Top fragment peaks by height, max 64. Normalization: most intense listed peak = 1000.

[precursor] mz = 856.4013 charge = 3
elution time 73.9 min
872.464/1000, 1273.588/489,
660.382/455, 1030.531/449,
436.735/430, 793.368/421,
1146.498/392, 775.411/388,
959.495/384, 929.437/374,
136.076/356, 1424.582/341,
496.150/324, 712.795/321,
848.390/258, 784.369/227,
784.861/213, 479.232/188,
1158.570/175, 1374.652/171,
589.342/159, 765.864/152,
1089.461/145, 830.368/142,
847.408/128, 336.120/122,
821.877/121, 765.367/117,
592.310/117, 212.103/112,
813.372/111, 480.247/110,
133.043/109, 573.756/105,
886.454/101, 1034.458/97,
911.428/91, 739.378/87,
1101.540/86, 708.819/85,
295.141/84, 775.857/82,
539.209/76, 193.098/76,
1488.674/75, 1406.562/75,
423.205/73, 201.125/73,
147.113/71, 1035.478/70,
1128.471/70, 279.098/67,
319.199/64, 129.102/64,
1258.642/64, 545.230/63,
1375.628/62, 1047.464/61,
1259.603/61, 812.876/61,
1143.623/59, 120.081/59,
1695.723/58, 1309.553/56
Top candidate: EGLHYTEVC(cam)GYDIASPN(deam)AGPLFR 99%
Chemical formula: C114H167N29O37S
Calculated mass: 2566.1798 Da
Error: +0.9 ppm
Intensity explained: 59%
Bond coverage: 12 of 22
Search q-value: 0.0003
Taxon: Mus musculus
Observed mass: 2566.182 Da
Peaks accounted for:
872.464/1000 <y8>, 1273.588/489 <?>,
660.382/455 <y6>, 1030.531/449 <y10>,
436.735/430 <y8++>, 793.368/421 <?>,
1146.498/392 <b10>, 775.411/388 <y7>,
959.495/384 <y9>, 929.437/374 <b8>,
136.076/356 <Y immonium>, 1424.582/341 <b12>,
496.150/324 <internal-C(cam)GYD>, 712.795/321 <b12++>,
848.390/258 <?>, 784.369/227 <?>,
784.861/213 <?>, 479.232/188 <?>,
1158.570/175 <?>, 1374.652/171 <?>,
589.342/159 <y5>, 765.864/152 <?>,
1089.461/145 <b9>, 830.368/142 <b7>,
847.408/128 <?>, 336.120/122 <internal-GYD>,
821.877/121 <?>, 765.367/117 <?>,
592.310/117 <?>, 212.103/112 <?>,
813.372/111 <?>, 480.247/110 <y9++>,
133.043/109 <C(cam) immonium>, 573.756/105 <?>,
886.454/101 <?>, 1034.458/97 <?>,
911.428/91 <b8-H2O>, 739.378/87 <?>,
1101.540/86 <?>, 708.819/85 <?>,
295.141/84 <?>, 775.857/82 <?>,
539.209/76 <?>, 193.098/76 <?>,
1488.674/75 <?>, 1406.562/75 <b12-H2O>,
423.205/73 <?>, 201.125/73 <?>,
147.113/71 <?>, 1035.478/70 <?>,
1128.471/70 <b10-H2O>, 279.098/67 <internal-YD>,
319.199/64 <?>, 129.102/64 <?>,
1258.642/64 <y12>, 545.230/63 <b9++>,
1375.628/62 <?>, 1047.464/61 <?>,
1259.603/61 <?>, 812.876/61 <?>,
1143.623/59 <y11>, 120.081/59 <F immonium>,
1695.723/58 <b15>, 1309.553/56 <b11>

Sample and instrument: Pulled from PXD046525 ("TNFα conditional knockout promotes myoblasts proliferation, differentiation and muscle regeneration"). The specimen is from Mus musculus. The sample: material: primary myoblasts; genotype: floxed control (Tnf flox); time: 2 days differentiation; extract: cytoplasmic protein fraction. Protease used: trypsin. Peptides were fragmented with HCD and the spectra were recorded on Orbitrap Exploris 480.